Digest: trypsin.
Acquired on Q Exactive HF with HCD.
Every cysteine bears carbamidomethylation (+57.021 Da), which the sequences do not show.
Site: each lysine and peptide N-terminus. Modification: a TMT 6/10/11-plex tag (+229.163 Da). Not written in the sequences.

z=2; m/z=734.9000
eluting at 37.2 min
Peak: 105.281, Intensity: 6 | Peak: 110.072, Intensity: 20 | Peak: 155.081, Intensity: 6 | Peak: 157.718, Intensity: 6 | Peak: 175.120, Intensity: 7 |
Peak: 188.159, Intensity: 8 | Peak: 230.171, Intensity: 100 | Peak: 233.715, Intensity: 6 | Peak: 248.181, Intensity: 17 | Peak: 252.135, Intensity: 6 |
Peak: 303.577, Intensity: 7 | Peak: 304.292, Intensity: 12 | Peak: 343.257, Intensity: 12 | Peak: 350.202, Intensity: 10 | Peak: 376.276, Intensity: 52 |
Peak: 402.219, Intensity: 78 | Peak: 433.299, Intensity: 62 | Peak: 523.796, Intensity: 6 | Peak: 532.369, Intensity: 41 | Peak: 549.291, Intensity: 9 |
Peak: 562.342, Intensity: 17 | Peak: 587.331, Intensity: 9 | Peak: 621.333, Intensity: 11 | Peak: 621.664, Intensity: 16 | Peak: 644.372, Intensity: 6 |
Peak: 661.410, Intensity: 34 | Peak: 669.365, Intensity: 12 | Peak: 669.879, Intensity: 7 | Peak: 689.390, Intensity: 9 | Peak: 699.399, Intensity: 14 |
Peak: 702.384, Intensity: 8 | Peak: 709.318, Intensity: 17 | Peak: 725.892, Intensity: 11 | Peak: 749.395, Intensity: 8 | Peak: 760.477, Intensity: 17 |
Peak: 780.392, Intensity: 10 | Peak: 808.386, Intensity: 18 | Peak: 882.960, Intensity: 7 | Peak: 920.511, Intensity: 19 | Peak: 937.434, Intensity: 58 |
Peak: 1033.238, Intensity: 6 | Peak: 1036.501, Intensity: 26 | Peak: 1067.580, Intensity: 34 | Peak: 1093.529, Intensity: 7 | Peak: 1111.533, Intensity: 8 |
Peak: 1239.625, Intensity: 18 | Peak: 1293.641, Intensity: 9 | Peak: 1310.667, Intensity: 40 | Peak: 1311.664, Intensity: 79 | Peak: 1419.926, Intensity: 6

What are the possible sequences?
GDFCVEVGK (prob. 0.99)

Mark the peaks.
230.17	whole tag
402.22	b_2
433.30	y_2
937.43	b_6
376.28	y_1
532.37	y_3
661.41	y_4
1067.58	y_7
1036.50	b_7
920.51	y_6
808.39	b_5
709.32	b_4
760.48	y_5
725.89	parent-H2O^2
780.39	a_5
549.29	b_3
1093.53	b_8

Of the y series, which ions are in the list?
y1, y2, y3, y4, y5, y6 and y7.